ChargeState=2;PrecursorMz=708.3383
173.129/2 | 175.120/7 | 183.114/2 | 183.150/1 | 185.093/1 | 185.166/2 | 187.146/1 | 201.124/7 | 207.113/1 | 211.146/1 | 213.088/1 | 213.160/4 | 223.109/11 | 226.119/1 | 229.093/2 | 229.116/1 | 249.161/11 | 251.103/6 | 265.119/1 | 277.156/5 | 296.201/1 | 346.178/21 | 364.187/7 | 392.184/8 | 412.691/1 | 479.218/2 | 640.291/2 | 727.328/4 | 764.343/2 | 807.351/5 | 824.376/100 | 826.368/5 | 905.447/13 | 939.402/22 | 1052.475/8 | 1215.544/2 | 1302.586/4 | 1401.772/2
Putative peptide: LSYLDPSYC[Carbamidomethyl]AAR 99%
PTMs: carbamidomethylation on C9
Elemental formula: C62H94N16O20S
Theoretical neutral mass: 1414.6551 Da
Precursor mass error: +4.9 ppm
Explained intensity: 83%
Bonds covered: 8 of 11
Observed mass: 1414.662 Da
Assignments: a2 = 173.129; y1 = 175.120; b2-H2O = 183.114; internal PS = 185.093; b2 = 201.124; internal DP = 213.088; internal SY-CO = 223.109; internal YL-CO = 249.161; internal SY = 251.103; internal YL = 277.156; b3-H2O = 346.178; b3 = 364.187; internal YLD = 392.184; y7²⁺ = 412.691; internal SYLD = 479.218; y5 = 640.291; y6 = 727.328; y7-NH3 = 807.351; y7 = 824.376; y8 = 939.402; y10 = 1215.544; y11 = 1302.586

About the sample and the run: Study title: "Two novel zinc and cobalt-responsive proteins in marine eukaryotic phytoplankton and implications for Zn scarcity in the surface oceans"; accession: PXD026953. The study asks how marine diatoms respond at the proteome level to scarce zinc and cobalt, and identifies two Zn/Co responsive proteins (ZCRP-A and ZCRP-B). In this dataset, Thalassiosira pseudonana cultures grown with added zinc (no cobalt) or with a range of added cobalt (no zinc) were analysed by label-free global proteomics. Conditions of this sample: organism: Thalassiosira pseudonana; strain: CCMP1335; material: whole cells; treatment: cobalt added (no zinc); time: log phase; medium: EDTA-buffered trace metal seawater medium. The peptides come from proteins digested with trypsin. Mass spectrometer used: Q Exactive.